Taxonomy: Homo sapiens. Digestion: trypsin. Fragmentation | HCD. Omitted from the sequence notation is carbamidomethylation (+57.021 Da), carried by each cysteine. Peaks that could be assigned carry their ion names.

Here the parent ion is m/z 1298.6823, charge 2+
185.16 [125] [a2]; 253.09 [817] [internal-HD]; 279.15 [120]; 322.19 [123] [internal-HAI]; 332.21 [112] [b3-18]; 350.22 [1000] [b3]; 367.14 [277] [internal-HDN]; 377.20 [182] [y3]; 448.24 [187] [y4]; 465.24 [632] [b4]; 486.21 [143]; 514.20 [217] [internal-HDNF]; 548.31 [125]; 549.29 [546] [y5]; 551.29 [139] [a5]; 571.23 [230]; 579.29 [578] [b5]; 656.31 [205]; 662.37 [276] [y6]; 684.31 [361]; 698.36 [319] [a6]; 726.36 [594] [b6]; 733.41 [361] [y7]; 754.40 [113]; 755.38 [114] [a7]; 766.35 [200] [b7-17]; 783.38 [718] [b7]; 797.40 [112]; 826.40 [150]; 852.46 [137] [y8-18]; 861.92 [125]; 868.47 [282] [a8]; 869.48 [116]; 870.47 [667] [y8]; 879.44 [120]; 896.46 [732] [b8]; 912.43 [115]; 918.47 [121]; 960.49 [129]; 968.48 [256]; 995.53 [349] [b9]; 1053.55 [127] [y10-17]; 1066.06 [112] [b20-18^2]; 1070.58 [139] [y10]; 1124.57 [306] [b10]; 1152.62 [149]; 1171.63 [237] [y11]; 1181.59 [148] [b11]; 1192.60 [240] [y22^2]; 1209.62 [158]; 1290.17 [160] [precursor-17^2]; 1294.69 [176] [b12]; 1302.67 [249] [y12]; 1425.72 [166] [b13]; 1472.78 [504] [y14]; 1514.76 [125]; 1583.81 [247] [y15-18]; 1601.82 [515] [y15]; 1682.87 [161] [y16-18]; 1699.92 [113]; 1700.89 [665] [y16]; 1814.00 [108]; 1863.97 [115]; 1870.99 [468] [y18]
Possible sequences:
1. VIHDNFGIVEGLMTTVHAITATQ(deam)K | 99%
Mods: deamidation on Q23 | Calculated monoisotopic mass: 2595.3367 Da | Share of listed intensity explained: 81% | Cleavages seen: 19 of 23 | Protein match: Glyceraldehyde-3-phosphate dehydrogenase (GAPDH, P04406) | Organism: Homo sapiens | Measured neutral mass: 2595.350 Da | Residues the ladder does not order: V1-I2, T15-V16, T22-K24